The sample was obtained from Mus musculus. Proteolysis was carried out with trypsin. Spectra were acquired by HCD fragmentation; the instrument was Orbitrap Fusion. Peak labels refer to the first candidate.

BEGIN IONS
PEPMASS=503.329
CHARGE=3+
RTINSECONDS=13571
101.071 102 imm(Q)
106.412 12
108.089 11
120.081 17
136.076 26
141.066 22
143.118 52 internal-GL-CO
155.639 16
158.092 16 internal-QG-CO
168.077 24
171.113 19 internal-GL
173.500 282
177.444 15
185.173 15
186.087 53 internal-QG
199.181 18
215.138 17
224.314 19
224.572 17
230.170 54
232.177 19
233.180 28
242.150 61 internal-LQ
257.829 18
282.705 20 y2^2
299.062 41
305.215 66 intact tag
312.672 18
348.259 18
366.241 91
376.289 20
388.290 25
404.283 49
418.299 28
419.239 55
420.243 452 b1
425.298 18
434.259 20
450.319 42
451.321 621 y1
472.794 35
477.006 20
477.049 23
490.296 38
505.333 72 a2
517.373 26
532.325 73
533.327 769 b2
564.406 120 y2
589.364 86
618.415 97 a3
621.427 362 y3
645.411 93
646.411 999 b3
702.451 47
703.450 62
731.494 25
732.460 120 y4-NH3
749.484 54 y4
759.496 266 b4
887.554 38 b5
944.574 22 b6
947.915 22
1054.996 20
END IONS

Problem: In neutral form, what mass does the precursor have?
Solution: It is 1506.965 Da, since (m/z − 1.00728) × 3 gives that value.

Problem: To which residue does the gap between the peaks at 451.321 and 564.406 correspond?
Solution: For a gap of 113.085, the match is leucine or isoleucine (L/I), with residue mass 113.084.

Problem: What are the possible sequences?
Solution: (tmtpro)-DILLQGLK(tmtpro)
Probability correct: 99%

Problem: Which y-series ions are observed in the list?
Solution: y1, y2, y3 and y4.